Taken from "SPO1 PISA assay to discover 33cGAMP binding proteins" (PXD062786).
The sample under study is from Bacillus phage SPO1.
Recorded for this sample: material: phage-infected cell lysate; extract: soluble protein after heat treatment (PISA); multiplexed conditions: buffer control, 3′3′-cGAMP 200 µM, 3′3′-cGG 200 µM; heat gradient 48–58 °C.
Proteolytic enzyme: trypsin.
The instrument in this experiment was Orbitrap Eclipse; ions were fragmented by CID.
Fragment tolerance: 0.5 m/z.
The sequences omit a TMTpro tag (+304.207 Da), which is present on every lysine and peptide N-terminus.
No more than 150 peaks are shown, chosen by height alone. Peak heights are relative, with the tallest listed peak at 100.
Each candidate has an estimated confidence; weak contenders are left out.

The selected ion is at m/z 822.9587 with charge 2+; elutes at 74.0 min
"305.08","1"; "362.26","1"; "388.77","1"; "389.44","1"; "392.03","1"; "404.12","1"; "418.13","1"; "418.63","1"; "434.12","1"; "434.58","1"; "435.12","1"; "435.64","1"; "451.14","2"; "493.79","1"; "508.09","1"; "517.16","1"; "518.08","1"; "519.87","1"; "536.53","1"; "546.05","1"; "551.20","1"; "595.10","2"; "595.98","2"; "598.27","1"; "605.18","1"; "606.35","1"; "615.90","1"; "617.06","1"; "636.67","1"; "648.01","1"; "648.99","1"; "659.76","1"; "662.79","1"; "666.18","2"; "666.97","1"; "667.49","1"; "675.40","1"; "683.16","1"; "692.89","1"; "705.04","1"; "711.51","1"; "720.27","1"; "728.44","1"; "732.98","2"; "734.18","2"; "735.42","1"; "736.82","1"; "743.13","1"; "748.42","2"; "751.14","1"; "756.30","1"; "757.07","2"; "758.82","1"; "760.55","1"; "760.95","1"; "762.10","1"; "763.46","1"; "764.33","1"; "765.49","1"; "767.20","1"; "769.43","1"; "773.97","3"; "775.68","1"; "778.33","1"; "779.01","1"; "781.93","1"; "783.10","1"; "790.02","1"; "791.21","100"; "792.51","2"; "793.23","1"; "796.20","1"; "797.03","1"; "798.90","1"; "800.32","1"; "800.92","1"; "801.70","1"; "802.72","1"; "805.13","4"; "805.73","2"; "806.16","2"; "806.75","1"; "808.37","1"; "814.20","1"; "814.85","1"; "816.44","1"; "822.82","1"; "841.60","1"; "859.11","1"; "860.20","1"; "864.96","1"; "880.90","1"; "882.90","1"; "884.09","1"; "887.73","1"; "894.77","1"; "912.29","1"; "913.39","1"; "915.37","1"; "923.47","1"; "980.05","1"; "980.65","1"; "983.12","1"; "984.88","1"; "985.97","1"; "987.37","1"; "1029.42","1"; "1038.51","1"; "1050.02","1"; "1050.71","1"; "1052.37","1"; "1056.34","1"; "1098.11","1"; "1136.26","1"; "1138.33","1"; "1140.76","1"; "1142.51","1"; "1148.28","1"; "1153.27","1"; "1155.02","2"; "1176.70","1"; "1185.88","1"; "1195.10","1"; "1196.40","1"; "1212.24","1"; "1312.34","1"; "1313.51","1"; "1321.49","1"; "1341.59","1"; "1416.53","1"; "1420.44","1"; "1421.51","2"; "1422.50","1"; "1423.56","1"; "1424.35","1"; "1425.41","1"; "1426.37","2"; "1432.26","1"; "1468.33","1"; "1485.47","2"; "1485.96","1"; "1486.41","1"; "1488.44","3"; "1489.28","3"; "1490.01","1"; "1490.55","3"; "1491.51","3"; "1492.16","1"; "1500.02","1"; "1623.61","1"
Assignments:
  595.10 y3
  666.18 y4
  732.98 b4
Call: ELGEM(ox)VASGK
Assignment confidence: very likely
Modifications: oxidation on M5
Formula: C58[13C]14H123N13[15N]4O23S
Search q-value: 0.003
Neutral mass: 1643.903 Da